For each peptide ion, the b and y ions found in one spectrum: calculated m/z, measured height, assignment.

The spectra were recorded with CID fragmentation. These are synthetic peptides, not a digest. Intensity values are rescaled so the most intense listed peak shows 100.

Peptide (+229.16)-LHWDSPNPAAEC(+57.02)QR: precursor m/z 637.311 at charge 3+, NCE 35
240.66 = 1 b2++; 303.18 = 2 y2+
333.70 = 3 b3++; 343.25 = 4 b1+
391.21 = 21 b4++; 416.19 = 57 y7++
434.73 = 18 b5++; 463.21 = 10 y3+
473.21 = 16 y8++; 480.31 = 23 b2+
483.26 = 11 b6++; 521.74 = 28 y9++
540.28 = 62 b7++; 565.26 = 11 y10++
588.80 = 17 b8++; 592.25 = 21 y4+
622.77 = 16 y11++; 624.32 = 26 b9++
659.84 = 9 b10++; 663.29 = 44 y5+
666.39 = 6 b3+; 715.81 = 6 y12++
724.36 = 5 b11++; 734.33 = 16 y6+
781.42 = 23 b4+; 784.34 = 3 y13++
804.38 = 3 b12++; 831.38 = 100 y7+
868.45 = 54 b5+; 945.42 = 9 y8+
1042.47 = 9 y9+; 1079.55 = 16 b7+
1129.51 = 4 y10+

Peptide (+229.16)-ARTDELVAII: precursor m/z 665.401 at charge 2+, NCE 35
245.19 = 2 y2+; 401.72 = 3 b5++
458.26 = 5 b6++; 507.79 = 22 b7++
543.31 = 100 b8++; 599.85 = 89 b9++
673.38 = 4 b4+; 802.43 = 1 b5+
915.51 = 2 b6+; 1014.58 = 7 b7+
1085.62 = 16 b8+; 1198.70 = 1 b9+

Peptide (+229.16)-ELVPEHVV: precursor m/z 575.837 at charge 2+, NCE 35
354.21 = 2 y3+; 359.21 = 1 b1+
467.76 = 100 b6++; 472.30 = 12 b2+
517.30 = 77 b7++; 580.31 = 3 y5+
797.46 = 16 b5+; 934.52 = 3 b6+

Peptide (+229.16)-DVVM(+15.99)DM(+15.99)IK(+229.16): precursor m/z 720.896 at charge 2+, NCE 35
345.20 = 19 b1+; 376.28 = 20 y1+
444.27 = 11 b2+; 489.36 = 9 y2+
499.27 = 5 y6++; 543.33 = 18 b3+
548.80 = 2 y7++; 636.40 = 97 y3+
690.37 = 34 b4+; 751.42 = 11 y4+
805.40 = 100 b5+; 898.46 = 8 y5+
952.43 = 3 b6+; 997.53 = 6 y6+
1065.52 = 8 b7+; 1096.59 = 5 y7+

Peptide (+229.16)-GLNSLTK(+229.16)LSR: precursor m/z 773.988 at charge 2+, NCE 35
262.15 = 11 y2+; 287.19 = 26 b1+
375.24 = 16 y3+; 400.28 = 42 b2+
417.27 = 5 y5++; 514.32 = 53 b3+
574.35 = 11 y8++; 586.87 = 37 b7++
601.35 = 42 b4+; 630.90 = 11 y9++
643.42 = 79 b8++; 686.93 = 100 b9++
714.43 = 37 b5+; 732.49 = 32 y4+
815.48 = 21 b6+; 833.54 = 37 y5+
946.62 = 26 y6+; 1033.66 = 47 y7+
1147.70 = 68 y8+; 1172.74 = 21 b7+
1260.78 = 16 y9+; 1285.82 = 21 b8+
1372.86 = 79 b9+

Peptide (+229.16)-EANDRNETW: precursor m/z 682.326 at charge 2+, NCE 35
205.10 = 2 y1+; 306.14 = 7 y2+
359.21 = 18 b1+; 408.21 = 19 b5++
430.25 = 10 b2+; 435.19 = 4 y3+
465.24 = 21 b6++; 529.76 = 79 b7++
544.29 = 14 b3+; 549.23 = 4 y4+
580.28 = 47 b8++; 659.32 = 100 b4+
705.33 = 79 y5+; 815.42 = 4 b5+
820.36 = 5 y6+; 929.46 = 1 b6+
934.40 = 7 y7+; 1005.44 = 25 y8+
1058.51 = 3 b7+; 1159.55 = 2 b8+

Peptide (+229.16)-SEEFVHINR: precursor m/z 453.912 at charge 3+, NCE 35
175.12 = 2 y1+; 270.16 = 69 y4++
289.16 = 8 y2+; 317.20 = 1 b1+
319.69 = 18 y5++; 393.22 = 17 y6++
402.25 = 54 y3+; 446.24 = 13 b2+
457.75 = 5 y7++; 479.75 = 17 b6++
522.27 = 9 y8++; 536.29 = 45 b7++
539.30 = 100 y4+; 575.29 = 52 b3+
593.31 = 4 b8++; 638.37 = 14 y5+
722.36 = 60 b4+; 785.44 = 2 y6+
821.42 = 33 b5+

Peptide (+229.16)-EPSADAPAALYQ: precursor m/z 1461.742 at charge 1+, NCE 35
543.30 = 3 b3+; 614.33 = 5 b4+
662.35 = 7 y6+; 729.36 = 100 b5+
733.39 = 5 y7+; 800.40 = 42 b6+
897.45 = 5 b7+; 968.49 = 20 b8+
1039.53 = 46 b9+; 1103.54 = 31 y11+
1152.61 = 68 b10+; 1315.67 = 70 b11+

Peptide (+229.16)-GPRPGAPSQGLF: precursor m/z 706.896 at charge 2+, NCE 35
279.17 = 1 y2+; 287.19 = 3 b1+
383.23 = 2 b6++; 431.76 = 2 b7++
475.27 = 4 b8++; 539.30 = 25 b9++
540.35 = 10 b3+; 563.80 = 1 y11++
567.81 = 100 b10++; 624.36 = 73 b11++
648.34 = 10 y6+; 694.42 = 2 b5+
719.37 = 1 y7+; 765.46 = 17 b6+
873.45 = 10 y9+; 949.54 = 5 b8+
1077.60 = 6 b9+; 1126.60 = 6 y11+
1134.62 = 12 b10+; 1247.71 = 2 b11+

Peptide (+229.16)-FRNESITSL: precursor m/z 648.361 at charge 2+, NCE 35
219.13 = 7 y2+; 320.18 = 4 y3+
377.24 = 4 b1+; 388.72 = 36 b4++
432.23 = 31 b5++; 488.77 = 22 b6++
533.34 = 5 b2+; 539.30 = 77 b7++
582.81 = 100 b8++; 776.43 = 8 b4+
863.46 = 9 b5+; 919.48 = 4 y8+
976.54 = 28 b6+; 1077.59 = 11 b7+
1164.62 = 2 b8+

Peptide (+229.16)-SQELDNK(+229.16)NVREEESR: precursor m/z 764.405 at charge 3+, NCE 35
262.15 = 17 y2+; 317.20 = 2 b1+
391.19 = 5 y3+; 445.26 = 1 b2+
520.24 = 6 y4+; 574.30 = 10 b3+
637.36 = 2 b7++; 649.28 = 4 y5+
687.39 = 3 b4+; 688.38 = 5 y9++
694.38 = 3 b8++; 745.40 = 94 y10++
802.41 = 52 b5+; 805.38 = 1 y6+
821.97 = 3 b10++; 859.46 = 7 y12++
886.49 = 9 b11++; 916.46 = 1 b6+
923.98 = 2 y13++; 951.01 = 19 b12++
1015.53 = 100 b13++; 1059.05 = 13 b14++
1273.72 = 1 b7+

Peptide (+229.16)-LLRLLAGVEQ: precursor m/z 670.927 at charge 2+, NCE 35
276.12 = 2 y2+; 343.25 = 4 b1+
419.81 = 4 b5++; 455.33 = 6 b6++
456.34 = 3 b2+; 483.84 = 13 b7++
503.25 = 2 y5+; 533.37 = 22 b8++
597.89 = 100 b9++; 612.44 = 5 b3+
725.52 = 3 b4+; 838.61 = 10 b5+
885.52 = 4 y8+; 909.64 = 10 b6+
966.67 = 10 b7+; 998.60 = 12 y9+
1065.73 = 20 b8+; 1194.78 = 18 b9+